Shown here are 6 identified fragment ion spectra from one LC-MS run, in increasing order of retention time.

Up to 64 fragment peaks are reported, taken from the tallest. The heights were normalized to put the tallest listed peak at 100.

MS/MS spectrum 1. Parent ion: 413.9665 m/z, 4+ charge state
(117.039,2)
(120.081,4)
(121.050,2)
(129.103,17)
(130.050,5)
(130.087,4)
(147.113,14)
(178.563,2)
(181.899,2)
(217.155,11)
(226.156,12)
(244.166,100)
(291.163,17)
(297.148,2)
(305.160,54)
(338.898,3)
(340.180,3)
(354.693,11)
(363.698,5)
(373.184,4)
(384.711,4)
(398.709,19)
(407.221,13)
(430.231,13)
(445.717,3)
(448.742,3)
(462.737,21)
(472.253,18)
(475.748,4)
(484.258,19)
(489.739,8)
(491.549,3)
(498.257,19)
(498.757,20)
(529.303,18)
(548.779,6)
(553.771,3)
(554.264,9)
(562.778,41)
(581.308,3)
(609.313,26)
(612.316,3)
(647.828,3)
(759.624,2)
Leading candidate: QRPREEQAEVADPK 99%
Peak annotations:
y1-H2O	129.10
y1-NH3	130.09
y1	147.11
y2-H2O	226.16
y2	244.17
b6++	398.71
y4	430.23
b7++	462.74
b8-NH3++	489.74
b8++	498.26
b8++ M+1	498.76
y5	529.30
b9-H2O++	553.77
b9-NH3++	554.26
b9++	562.78
b10++	612.32
b11++	647.83

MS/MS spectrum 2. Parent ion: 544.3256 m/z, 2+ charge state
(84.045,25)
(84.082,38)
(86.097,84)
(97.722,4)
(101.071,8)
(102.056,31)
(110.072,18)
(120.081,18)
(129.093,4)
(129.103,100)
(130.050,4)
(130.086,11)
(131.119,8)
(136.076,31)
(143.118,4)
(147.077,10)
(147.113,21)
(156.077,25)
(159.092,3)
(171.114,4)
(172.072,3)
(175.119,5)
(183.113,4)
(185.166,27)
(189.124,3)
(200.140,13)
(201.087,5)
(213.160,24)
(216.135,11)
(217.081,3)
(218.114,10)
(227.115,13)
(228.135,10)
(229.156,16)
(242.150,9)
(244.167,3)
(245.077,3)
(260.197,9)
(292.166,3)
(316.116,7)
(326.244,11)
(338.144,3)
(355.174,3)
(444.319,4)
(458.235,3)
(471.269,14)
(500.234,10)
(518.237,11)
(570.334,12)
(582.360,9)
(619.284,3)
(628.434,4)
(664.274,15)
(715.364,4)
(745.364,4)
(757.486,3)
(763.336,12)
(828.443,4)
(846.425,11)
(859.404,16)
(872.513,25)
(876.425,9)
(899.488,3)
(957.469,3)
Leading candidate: SKDEALAILK 99%
Peak annotations:
immonium E-H2O	84.05
immonium K-NH3	84.08
immonium L/I	86.10
immonium E	102.06
y1-H2O	129.10
y1-NH3	130.09
y1	147.11
b2	216.14
y2	260.20
int DEA	316.12
y4	444.32
b9++	471.27
b7	715.36
y7	757.49
b8	828.44
y8	872.51

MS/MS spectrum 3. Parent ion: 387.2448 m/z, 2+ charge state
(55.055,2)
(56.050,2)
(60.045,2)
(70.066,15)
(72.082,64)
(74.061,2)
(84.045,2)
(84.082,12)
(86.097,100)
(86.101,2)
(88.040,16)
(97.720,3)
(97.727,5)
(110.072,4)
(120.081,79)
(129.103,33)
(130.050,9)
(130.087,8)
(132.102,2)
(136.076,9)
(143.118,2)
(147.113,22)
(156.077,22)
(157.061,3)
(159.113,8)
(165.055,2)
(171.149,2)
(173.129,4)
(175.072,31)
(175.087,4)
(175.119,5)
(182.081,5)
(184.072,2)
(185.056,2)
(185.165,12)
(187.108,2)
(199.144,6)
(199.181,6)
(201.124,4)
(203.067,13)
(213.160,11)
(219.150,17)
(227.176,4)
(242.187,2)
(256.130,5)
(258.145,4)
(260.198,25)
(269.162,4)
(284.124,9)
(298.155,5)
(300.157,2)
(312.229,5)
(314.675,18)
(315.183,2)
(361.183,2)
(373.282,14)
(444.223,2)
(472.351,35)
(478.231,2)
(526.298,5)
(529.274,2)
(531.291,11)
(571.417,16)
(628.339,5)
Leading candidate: DSVVIIK 98%
Peak annotations:
immonium S	60.05
immonium V	72.08
immonium K-NH3	84.08
immonium L/I	86.10
a1	88.04
y1-H2O	129.10
y1-NH3	130.09
y1	147.11
int SV-CO	159.11
int VV-CO	171.15
a2	175.07
b2-H2O	185.06
int VI-CO	185.17
int SV	187.11
int VV	199.14
int II-CO	199.18
b2	203.07
int VI	213.16
int II	227.18
y2-H2O	242.19
y2	260.20
b3-H2O	284.12
int VVI	312.23
y3	373.28
y4	472.35
y5	571.42

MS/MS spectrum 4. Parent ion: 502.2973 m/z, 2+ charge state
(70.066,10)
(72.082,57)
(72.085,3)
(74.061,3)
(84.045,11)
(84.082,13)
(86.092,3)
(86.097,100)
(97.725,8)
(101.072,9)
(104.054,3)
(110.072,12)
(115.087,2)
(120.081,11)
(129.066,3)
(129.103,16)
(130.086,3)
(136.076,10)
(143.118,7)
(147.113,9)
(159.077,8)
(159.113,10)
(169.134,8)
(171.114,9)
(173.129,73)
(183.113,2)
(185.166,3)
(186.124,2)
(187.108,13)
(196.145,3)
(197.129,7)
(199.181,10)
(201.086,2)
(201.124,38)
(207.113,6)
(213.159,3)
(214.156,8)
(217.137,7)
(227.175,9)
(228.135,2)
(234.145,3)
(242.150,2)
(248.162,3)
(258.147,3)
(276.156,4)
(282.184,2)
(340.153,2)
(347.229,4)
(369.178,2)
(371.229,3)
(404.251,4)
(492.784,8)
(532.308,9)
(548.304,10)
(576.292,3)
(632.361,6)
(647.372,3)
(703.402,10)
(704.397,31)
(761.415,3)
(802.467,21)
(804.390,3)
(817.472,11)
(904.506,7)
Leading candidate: VSLGVSNLSK 99%
Peak annotations:
immonium V	72.08
immonium K-NH3	84.08
immonium L/I	86.10
y1-H2O	129.10
y1-NH3	130.09
y1	147.11
a2	159.11
b2	187.11
y2	234.15
int SLG	258.15
b3-H2O	282.18
y3	347.23
y5	548.30
y6	647.37
y7	704.40
y8	817.47
y9	904.51

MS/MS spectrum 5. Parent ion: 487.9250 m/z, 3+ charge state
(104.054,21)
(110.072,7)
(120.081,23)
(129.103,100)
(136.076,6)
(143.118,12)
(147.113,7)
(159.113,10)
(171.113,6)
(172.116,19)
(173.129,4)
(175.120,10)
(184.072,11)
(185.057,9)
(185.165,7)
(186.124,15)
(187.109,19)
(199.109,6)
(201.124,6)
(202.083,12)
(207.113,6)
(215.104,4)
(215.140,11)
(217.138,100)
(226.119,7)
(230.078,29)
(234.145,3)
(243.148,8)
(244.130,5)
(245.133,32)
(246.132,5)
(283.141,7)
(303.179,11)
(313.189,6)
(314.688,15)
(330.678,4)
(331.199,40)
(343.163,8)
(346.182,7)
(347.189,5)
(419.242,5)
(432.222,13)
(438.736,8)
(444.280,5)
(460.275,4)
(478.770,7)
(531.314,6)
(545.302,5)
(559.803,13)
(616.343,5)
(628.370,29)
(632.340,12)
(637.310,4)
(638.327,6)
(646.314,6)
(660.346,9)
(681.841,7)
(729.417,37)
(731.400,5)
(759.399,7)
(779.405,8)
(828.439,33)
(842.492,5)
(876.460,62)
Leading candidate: VSFGDKPAPGSPFR 90% / NDLGGKPFSLEGAR picked at isotope +1 5%
The evidence is split between these peptides.
Peak annotations for the leading candidate:
immonium F	120.08
a2	159.11
y1	175.12
b2	187.11
y6++	330.68
y3	419.24
y9++	478.77
y12++	638.33
y6	660.35
y13++	681.84
y8	828.44
Likely also present: MITPSLPSK, 2+, precursor 487.28. Ions: y1 147.11, y2 234.15, b2 245.13, y3 331.20, b3 346.18, y4 444.28, y5 531.31, y6 628.37, y7 729.42

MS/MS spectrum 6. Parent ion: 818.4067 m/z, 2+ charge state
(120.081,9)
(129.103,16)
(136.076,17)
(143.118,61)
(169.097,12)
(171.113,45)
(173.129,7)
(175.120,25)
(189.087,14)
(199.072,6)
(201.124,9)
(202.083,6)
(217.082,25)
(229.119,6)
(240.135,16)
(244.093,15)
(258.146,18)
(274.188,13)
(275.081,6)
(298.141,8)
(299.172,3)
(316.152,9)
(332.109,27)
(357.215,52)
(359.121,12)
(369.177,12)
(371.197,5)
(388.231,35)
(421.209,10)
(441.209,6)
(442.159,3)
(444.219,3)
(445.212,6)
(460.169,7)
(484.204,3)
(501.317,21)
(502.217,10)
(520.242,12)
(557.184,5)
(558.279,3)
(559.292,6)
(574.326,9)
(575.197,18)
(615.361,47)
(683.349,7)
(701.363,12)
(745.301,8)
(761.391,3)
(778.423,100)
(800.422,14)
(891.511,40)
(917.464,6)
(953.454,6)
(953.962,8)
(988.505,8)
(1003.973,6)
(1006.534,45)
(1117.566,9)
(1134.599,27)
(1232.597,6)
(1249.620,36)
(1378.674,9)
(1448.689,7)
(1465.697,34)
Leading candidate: AVSEDQDIYNLNVR 99%
Peak annotations:
immonium Y	136.08
a2	143.12
b2	171.11
y1	175.12
int SE-CO	189.09
int SE-H2O	199.07
int DI-CO	201.12
int SE	217.08
int DI	229.12
b3-H2O	240.14
int DQ	244.09
b3	258.15
y2	274.19
int VSE-H2O	298.14
int VSE	316.15
int SED	332.11
int DQD	359.12
b4-H2O	369.18
y3	388.23
int SEDQ	460.17
b5-H2O	484.20
y4	501.32
b5	502.22
int QDIY	520.24
y9-NH3++	559.29
y5	615.36
b7	745.30
y6-NH3	761.39
y6	778.42
y7	891.51
y8	1006.53
y9-NH3	1117.57
y9	1134.60
y10-NH3	1232.60
y10	1249.62
y11	1378.67
y12	1465.70

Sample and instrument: Sample species: Nematostella vectensis. Recorded for this sample: material: whole polyps (3 females pooled); strain: North Carolina population; treatment: control (20 °C, normal conditions). Digestion: trypsin. The instrument in this experiment was Q Exactive; ions were fragmented by HCD.